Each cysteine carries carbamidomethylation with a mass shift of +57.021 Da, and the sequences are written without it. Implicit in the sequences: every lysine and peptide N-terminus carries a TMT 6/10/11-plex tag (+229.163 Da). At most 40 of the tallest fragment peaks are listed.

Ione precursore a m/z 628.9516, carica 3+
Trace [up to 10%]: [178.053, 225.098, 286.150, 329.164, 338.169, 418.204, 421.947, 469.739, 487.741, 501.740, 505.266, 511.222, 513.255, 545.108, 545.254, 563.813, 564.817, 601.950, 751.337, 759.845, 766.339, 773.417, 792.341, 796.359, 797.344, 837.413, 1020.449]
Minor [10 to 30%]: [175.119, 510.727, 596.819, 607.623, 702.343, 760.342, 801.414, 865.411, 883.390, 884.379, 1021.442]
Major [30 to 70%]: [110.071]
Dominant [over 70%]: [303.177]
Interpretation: GAM(ox)CTVHSYTNDQR
Reliability: 90%
Elemental formula: C73[13C]4H122N23[15N]O27S2 | Calculated monoisotopic mass: 1883.8457 Da | Intensity explained: 67% | Cleavages seen: 8 of 13 | Protein match: Glyceraldehyde-3-phosphate dehydrogenase (gap, A0A6P1ZJK8) | Position in protein: 176-189 | Organism: Oceanidesulfovibrio marinus | Neutral mass: 1883.833 Da | Order taken from the database: G1-M3, C4-T5, Y9-N11
Peak annotations:
110.071: immonium H
175.119: y1
225.098: int. HS
286.150: y2-NH3
303.177: y2
418.204: y3
501.740: b7 2+
505.266: b3
510.727: y8 2+
545.254: b8 2+
607.623: parent-CH4SO 3+
702.343: b5-CH4SO
766.339: b5
796.359: y6
801.414: b6-CH4SO
837.413: a6
865.411: b6
883.390: y7
1020.449: y8

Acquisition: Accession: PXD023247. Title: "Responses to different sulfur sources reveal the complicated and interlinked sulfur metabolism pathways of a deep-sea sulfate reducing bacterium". Derived from Oceanidesulfovibrio marinus. Recorded for this sample: run type: fraction series; strain: CS1; material: cells. For digestion, trypsin was used. Run on Q Exactive Plus, fragmented with HCD.